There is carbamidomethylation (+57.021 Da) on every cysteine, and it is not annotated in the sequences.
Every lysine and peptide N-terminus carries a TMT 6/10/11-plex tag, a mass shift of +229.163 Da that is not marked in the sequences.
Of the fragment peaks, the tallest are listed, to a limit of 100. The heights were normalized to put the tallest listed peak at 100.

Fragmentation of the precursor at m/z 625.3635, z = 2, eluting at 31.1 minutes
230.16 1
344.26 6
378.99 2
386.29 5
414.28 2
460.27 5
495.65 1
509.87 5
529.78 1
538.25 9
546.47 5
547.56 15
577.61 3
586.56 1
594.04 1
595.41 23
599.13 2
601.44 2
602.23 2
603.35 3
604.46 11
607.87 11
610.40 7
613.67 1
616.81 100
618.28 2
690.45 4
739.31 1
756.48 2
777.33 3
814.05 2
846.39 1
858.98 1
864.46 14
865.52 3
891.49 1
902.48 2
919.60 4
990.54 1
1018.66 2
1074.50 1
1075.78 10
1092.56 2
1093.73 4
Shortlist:
  RSSPVYVGR, probability 99%
Mods: only the fixed ones
Molecular formula: C52[13C]4H93N16[15N]O15
Calculated monoisotopic mass: 1248.7142 Da
Precursor error: -1.4 ppm
Explained intensity: 59%
Bonds covered: 7 of 8
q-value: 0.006
Source protein: Protein-glutamine gamma-glutamyltransferase 2 (TGM2, P21980)
Residues: 214-222
Protein's organism: Homo sapiens
Measured neutral mass: 1248.712 Da
Assigned peaks:
ion	m/z
y6	690.45
y7	777.33
y8	864.46
b1	386.29
b5	756.48
b6	919.60
b6(2+)	460.27
b7	1018.66
b7(2+)	509.87
b8	1075.78
b8(2+)	538.25
b6-NH3	902.48
prec-H2O(2+)	616.81
y8 iso1	865.52

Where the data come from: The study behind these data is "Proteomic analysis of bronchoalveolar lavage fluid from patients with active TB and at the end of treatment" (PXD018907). Material from Homo sapiens was analysed. Recorded for this sample: material: bronchoalveolar lavage fluid supernatant; mixed groups: active TB pretreatment and end of treatment in one TMT set; extract: albumin and IgG depleted, C18 StageTip fractionated peptides; fraction: fraction 4. The sample was digested using trypsin. Data were collected with CID fragmentation on Orbitrap Fusion Lumos. Fragments were measured at unit resolution, so match them within 0.5 m/z.